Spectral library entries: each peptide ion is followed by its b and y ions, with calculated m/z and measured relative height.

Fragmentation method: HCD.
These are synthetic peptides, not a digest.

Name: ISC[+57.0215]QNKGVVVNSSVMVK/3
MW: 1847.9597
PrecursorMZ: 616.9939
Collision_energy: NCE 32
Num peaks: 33
147.11 29 y1
201.12 32 b2
246.18 23 y2
325.68 1 y6(2+)
361.15 3 b3
366.18 3 b6(2+)
377.22 36 y3
394.69 7 b7(2+)
432.24 2 y8(2+)
444.22 10 b8(2+)
476.29 13 y4
489.21 4 b4
493.76 4 b9(2+)
543.29 3 b10(2+)
563.32 20 y5
603.26 5 b5
623.86 4 y12(2+)
650.35 46 y6
680.88 5 y13(2+)
744.91 5 y14(2+)
764.40 100 y7
788.37 26 b7
824.93 27 y15(2+)
863.47 71 y8
868.45 63 y16(2+)
887.44 54 b8
962.53 41 y9
986.51 26 b9
1061.60 4 y10
1085.58 4 b10
1118.62 21 y11
1246.72 3 y12
1360.76 3 y13

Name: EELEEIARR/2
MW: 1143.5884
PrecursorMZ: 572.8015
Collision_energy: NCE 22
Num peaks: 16
175.12 61 y1
258.17 5 y4(2+)
259.09 23 b2
322.70 45 y5(2+)
331.22 6 y2
372.18 15 b3
387.22 8 y6(2+)
402.26 9 y3
443.76 99 y7(2+)
501.22 8 b4
508.28 100 y8(2+)
515.34 26 y4
630.26 17 b5
644.38 15 y5
773.43 7 y6
970.48 43 b8

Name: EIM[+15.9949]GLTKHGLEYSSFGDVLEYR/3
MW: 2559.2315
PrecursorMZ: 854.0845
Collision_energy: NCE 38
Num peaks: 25
175.12 47 y1
243.13 39 b2
338.18 89 y2
390.17 7 b3
447.19 5 b4
467.22 18 y3
492.25 6 b9(2+)
548.79 4 b10(2+)
580.31 29 y4
613.32 3 b11(2+)
661.32 4 b6
679.38 100 y5
789.38 3 y13(2+)
794.40 25 y6
851.43 88 y7
886.42 10 y15(2+)
983.50 4 b9
998.49 43 y8
1085.53 51 y9
1172.56 55 y10
1335.62 31 y11
1464.66 17 y12
1577.75 4 y13
1634.77 25 y14
1771.83 9 y15

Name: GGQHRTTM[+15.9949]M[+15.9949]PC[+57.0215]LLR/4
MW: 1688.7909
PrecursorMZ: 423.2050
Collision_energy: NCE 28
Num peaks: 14
115.05 3 b2
175.12 36 y1
288.20 48 y2
295.80 17 b8(3+)
329.69 12 y5(2+)
344.82 12 b9(3+)
369.69 29 b7(2+)
401.29 100 y3
403.21 9 y6(2+)
443.20 95 b8(2+)
516.72 82 b9(2+)
536.27 11 b5
561.32 32 y4
658.37 46 y5

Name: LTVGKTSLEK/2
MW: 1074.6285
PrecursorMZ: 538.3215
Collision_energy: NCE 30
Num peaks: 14
147.11 52 y1
215.14 62 b2
276.16 10 y2
381.72 14 y7(2+)
431.26 100 y8(2+)
476.27 9 y4
481.78 100 y9(2+)
577.32 26 y5
705.41 11 y6
762.44 89 y7
800.49 8 b8
861.50 86 y8
929.53 14 b9
962.55 19 y9

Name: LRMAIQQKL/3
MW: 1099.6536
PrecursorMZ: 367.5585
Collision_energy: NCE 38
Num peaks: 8
132.10 7 y1
201.12 5 b3(2+)
260.20 29 y2
270.19 99 b2
388.26 2 y3
401.23 57 b3
472.27 100 b4
585.35 7 b5

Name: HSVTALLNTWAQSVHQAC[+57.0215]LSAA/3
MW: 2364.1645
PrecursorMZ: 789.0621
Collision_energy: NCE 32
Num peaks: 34
161.09 47 y2
225.10 47 b2
248.12 22 y3
305.17 5 b6(2+)
324.17 22 b3
361.71 15 b7(2+)
418.73 9 b8(2+)
425.21 7 b4
469.26 62 b9(2+)
496.25 41 b5
521.24 6 y5
597.82 8 b11(2+)
609.34 100 b6
661.85 3 b12(2+)
705.36 6 b13(2+)
722.42 73 b7
823.43 16 b15(2+)
836.46 42 b8
857.39 7 y8
878.93 10 y16(2+)
887.46 36 b16(2+)
922.97 52 b17(2+)
937.51 67 b9
1002.99 51 b18(2+)
1043.49 9 y10
1059.53 11 b19(2+)
1103.05 4 b20(2+)
1123.59 16 b10
1171.55 4 y11
1194.63 11 b11
1242.59 6 y12
1322.69 10 b12
1428.67 3 y13
1508.79 8 b14

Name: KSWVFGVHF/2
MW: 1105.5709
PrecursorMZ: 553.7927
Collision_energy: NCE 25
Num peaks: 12
166.09 47 y1
216.13 11 b2
303.15 46 y2
402.21 7 y3
459.24 10 y4
471.25 85 b8(2+)
501.28 13 b4
606.30 46 y5
705.37 31 y6
804.44 54 b7
891.45 44 y7
978.48 100 y8

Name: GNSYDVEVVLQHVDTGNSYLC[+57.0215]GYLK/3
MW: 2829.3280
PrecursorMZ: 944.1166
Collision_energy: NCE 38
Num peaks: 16
147.11 57 y1
172.07 100 b2
259.10 54 b3
260.20 50 y2
423.26 17 y3
480.28 44 y4
640.31 58 y5
753.40 34 y6
813.88 19 y14(2+)
916.46 15 y7
1003.49 19 y8
1174.56 23 y10
1275.60 20 y11
1390.63 40 y12
1489.70 20 y13
1626.76 21 y14

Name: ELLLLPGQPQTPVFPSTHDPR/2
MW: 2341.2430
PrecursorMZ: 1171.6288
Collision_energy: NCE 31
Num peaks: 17
175.12 9 y1
243.13 26 b2
272.17 100 y2
356.22 76 b3
469.30 58 b4
582.39 15 b5
739.87 15 y13(2+)
809.39 27 y7
864.52 9 b8
880.94 52 y16(2+)
937.48 14 y17(2+)
956.46 9 y8
1152.58 32 y10
1253.63 6 y11
1478.74 60 y13
1663.82 3 y15
1760.87 55 y16